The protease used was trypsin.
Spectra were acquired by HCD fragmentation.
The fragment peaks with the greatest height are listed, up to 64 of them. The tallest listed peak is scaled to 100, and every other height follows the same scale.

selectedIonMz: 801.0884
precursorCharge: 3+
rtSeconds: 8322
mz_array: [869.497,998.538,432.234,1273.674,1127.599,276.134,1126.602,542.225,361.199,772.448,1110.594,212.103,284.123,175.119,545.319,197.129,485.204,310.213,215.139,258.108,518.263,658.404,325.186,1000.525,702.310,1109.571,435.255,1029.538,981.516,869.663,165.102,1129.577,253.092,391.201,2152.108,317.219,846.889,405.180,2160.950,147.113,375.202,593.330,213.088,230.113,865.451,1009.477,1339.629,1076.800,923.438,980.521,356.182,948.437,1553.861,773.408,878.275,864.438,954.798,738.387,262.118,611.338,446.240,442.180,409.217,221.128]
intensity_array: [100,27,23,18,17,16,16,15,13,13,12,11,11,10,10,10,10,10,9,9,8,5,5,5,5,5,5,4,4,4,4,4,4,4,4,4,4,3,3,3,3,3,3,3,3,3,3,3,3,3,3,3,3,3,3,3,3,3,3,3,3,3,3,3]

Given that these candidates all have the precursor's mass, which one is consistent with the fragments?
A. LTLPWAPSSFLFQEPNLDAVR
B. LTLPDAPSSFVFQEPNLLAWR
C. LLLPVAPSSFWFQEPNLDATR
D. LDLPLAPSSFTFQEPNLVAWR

B: LTLPDAPSSFVFQEPNLLAWR. How many b and y ions match? 2 for A, 14 for B, 1 for C and 3 for D.

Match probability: 99%
Identified fragments:
869.50 → y7
998.54 → y8
432.23 → y3
1273.67 → y10
1127.60 → y9 isotope
276.13 → FQ internal
1126.60 → y9
361.20 → y2
772.45 → y6
1110.59 → b11-H2O
212.10 → PN internal
284.12 → PDA internal
175.12 → y1
545.32 → y4
197.13 → b2-H2O
310.21 → b3-H2O
215.14 → b2
258.11 → QE internal
518.26 → PSSFV internal
658.40 → y5
325.19 → PNL internal
1109.57 → y9-NH3
435.26 → y7++
1029.54 → b10
981.52 → y8-NH3
405.18 → FQE internal
375.20 → VFQ internal
593.33 → b6-H2O
213.09 → PD internal
230.11 → QE-CO internal
980.52 → y8-H2O
864.44 → b9-H2O
611.34 → b6